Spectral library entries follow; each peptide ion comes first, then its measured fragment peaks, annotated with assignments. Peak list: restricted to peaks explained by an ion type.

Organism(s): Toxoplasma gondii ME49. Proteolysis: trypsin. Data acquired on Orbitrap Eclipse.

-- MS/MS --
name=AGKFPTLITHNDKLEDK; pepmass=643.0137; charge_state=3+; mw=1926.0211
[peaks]
    110.07=95 (Imm-H)
    129.10=877 (y(1)-H2O)
    130.09=76 (y(1)-NH3)
    147.11=152 (y(1))
    257.16=166 (b(3))
    262.14=156 (y(2))
    294.18=139 (int PTL-H2O)
    312.19=126 (int PTL)
    376.23=74 (a(4))
    386.22=115 (b(4)-H2O)
    404.23=559 (b(4))
    504.27=75 (y(4))
    632.36=136 (y(5))
    713.87=167 (y(12)²⁺)
    715.42=73 (b(7))
    747.40=96 (y(6))
    753.40=111 (y(13)-H2O²⁺)
    753.90=128 (y(13)-NH3²⁺)
    762.41=999 (y(13)²⁺)
    826.94=90 (y(14)-H2O²⁺)
    835.94=343 (y(14)²⁺)
    861.43=224 (y(7))
    998.49=232 (y(8))
    1099.54=349 (y(9))
    1212.61=189 (y(10))
Conf.: near certain, 99%

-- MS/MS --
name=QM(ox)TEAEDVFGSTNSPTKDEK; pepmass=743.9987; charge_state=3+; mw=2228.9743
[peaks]
    120.08=481 (Imm-F)
    129.10=138 (y(1)-H2O)
    130.09=85 (y(1)-NH3)
    147.11=132 (y(1))
    231.10=159 (int TE)
    245.08=101 (int ED)
    258.14=299 (y(2)-H2O)
    259.07=317 (b(2)-NH3)
    276.10=129 (b(2))
    276.16=375 (y(2))
    316.11=130 (int AED)
    360.12=237 (b(3)-NH3)
    391.18=177 (y(3))
    489.17=124 (b(4)-NH3)
    519.28=89 (y(4))
    553.77=103 (y(10)²⁺)
    560.21=100 (b(5)-NH3)
    582.28=254 (y(11)²⁺)
    646.81=87 (y(12)-H2O²⁺)
    655.82=456 (y(12)²⁺)
    705.35=223 (y(13)²⁺)
    717.38=538 (y(6))
    738.00=690 (prec-H2O³⁺)
    762.86=284 (y(14)²⁺)
    803.29=518 (b(7)-H2O)
    804.41=347 (y(7))
    818.38=169 (y(15)-H2O²⁺)
    821.30=258 (b(7))
    827.39=459 (y(15)²⁺)
    862.91=771 (y(16)²⁺)
    901.43=148 (y(8)-NH3)
    902.36=554 (b(8)-H2O)
    918.45=450 (y(8))
    918.91=88 (y(17)-NH3²⁺)
    920.37=142 (b(8))
    927.42=227 (y(17)²⁺)
    968.92=229 (b(18)-H2O²⁺)
    977.95=493 (y(18)²⁺)
    1019.50=346 (y(9))
    1106.52=319 (y(10))
    1145.54=129 (y(11)-H2O)
    1146.53=119 (y(11)-NH3)
    1163.56=999 (y(11))
    1310.63=638 (y(12))
Conf.: near certain, 99%

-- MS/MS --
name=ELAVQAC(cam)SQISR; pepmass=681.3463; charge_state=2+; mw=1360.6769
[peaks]
    101.07=38 (Imm-Q)
    102.05=42 (a(1))
    143.12=105 (int AV-CO)
    171.11=62 (int AV)
    175.12=103 (y(1))
    201.12=39 (int IS)
    215.14=261 (a(2))
    225.12=122 (b(2)-H2O)
    228.13=75 (int VQ)
    243.13=231 (b(2))
    262.15=87 (y(2))
    296.16=134 (b(3)-H2O)
    299.17=59 (int AVQ)
    314.17=264 (b(3))
    375.23=63 (y(3))
    395.23=62 (b(4)-H2O)
    466.22=111 (y(8)-H2O²⁺)
    475.23=35 (y(8)²⁺)
    503.29=37 (y(4))
    590.32=109 (y(5))
    750.35=329 (y(6))
    821.39=769 (y(7))
    931.44=68 (y(8)-H2O)
    932.42=177 (y(8)-NH3)
    949.45=999 (y(8))
    1048.52=338 (y(9))
    1119.56=318 (y(10))
Conf.: near certain, 99%

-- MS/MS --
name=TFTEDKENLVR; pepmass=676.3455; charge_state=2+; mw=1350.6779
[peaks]
    102.05=32 (Imm-E)
    120.08=118 (Imm-F)
    158.09=81 (y(1)-NH3)
    175.12=357 (y(1))
    203.10=58 (int TE-CO)
    221.13=999 (a(2))
    231.10=69 (int TE)
    244.09=54 (int EN)
    249.12=326 (b(2))
    332.16=107 (b(3)-H2O)
    437.24=144 (y(7)²⁺)
    492.76=116 (y(8)-H2O²⁺)
    501.32=128 (y(4))
    501.76=61 (y(8)²⁺)
    543.28=114 (y(9)-H2O²⁺)
    552.29=617 (y(9)²⁺)
    612.34=142 (y(5)-H2O)
    616.81=79 (y(10)-H2O²⁺)
    625.82=250 (y(10)²⁺)
    630.36=359 (y(5))
    667.34=283 (prec-H2O²⁺)
    758.45=461 (y(6))
    873.48=521 (y(7))
    984.50=102 (y(8)-H2O)
    1002.52=447 (y(8))
    1103.56=998 (y(9))
Conf.: near certain, 99%

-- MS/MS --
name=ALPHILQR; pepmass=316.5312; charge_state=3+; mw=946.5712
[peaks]
    84.04=20 (Imm-Q-NH3)
    86.10=999 (Imm-L/I)
    101.07=22 (Imm-Q)
    110.07=333 (Imm-H)
    112.09=27 (Imm-R-NH3)
    157.13=344 (a(2))
    158.09=58 (y(1)-NH3)
    175.12=258 (y(1))
    185.13=42 (b(2))
    199.18=37 (int IL-CO)
    207.12=70 (int PH-CO)
    223.16=155 (int HI-CO)
    227.18=14 (int IL)
    235.12=270 (int PH)
    242.15=32 (int LQ)
    251.15=80 (int HI)
    286.15=71 (y(2)-NH3)
    303.18=37 (y(2))
    333.71=222 (y(5)²⁺)
    348.20=19 (int LPH)
    364.24=15 (int HIL)
    399.24=39 (y(3)-NH3)
    416.26=236 (y(3))
    512.32=23 (y(4)-NH3)
    529.35=422 (y(4))
    649.38=14 (y(5)-NH3)
    666.40=145 (y(5))
Conf.: near certain, 99%